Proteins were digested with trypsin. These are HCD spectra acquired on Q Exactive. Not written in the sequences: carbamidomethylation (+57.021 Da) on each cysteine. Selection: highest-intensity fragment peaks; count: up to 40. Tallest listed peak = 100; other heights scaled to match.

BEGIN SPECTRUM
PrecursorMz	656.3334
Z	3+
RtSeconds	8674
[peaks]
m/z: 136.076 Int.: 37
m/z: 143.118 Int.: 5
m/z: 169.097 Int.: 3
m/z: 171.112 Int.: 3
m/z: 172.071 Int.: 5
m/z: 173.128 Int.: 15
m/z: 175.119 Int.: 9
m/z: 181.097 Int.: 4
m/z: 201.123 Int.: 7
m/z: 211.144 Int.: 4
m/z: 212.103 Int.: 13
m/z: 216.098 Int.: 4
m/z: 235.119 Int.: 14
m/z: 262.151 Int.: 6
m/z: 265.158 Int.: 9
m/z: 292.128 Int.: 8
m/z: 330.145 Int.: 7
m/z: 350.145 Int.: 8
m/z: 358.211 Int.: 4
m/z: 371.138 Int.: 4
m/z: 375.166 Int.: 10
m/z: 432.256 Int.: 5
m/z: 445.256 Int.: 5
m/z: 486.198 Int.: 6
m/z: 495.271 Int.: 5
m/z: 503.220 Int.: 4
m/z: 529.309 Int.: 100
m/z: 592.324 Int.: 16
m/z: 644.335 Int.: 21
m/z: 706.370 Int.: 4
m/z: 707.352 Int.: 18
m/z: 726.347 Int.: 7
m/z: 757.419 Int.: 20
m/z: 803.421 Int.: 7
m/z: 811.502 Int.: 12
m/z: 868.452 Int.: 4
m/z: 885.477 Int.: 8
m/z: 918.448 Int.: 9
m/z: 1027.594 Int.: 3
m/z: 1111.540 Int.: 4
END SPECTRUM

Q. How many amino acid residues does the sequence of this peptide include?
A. The peptide has 17 residues.

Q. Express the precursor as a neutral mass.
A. 1965.978 Da [(m/z − 1.00728) × 3].

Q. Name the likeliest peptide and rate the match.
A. DPHPLFPDYQIDPAVSR [probable, 90%]

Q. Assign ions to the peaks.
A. imm. Y at 136.08, AV-CO internal at 143.12, PA internal at 169.10, AV internal at 171.11, y1 at 175.12, PL internal at 211.14, PH internal at 235.12, y2 at 262.15, y5++ at 265.16, YQ internal at 292.13, b3 at 350.15, PLF internal at 358.21, y4 at 432.26, PHPL internal at 445.26, HPLF internal at 495.27, y5 at 529.31, PHPLF internal at 592.32, y6 at 644.34, b6 at 707.35, y7 at 757.42, y8-NH3 at 868.45, y8 at 885.48

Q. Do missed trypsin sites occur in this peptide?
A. None present.

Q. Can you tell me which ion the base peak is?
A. m/z 529.309 represents y5, namely the last 5 residues (PAVSR), charge 1+.

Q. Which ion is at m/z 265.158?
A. Ion y5++ is the peak at m/z 265.158: the last 5 residues (PAVSR), charge 2+.

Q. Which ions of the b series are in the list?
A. b3 and b6.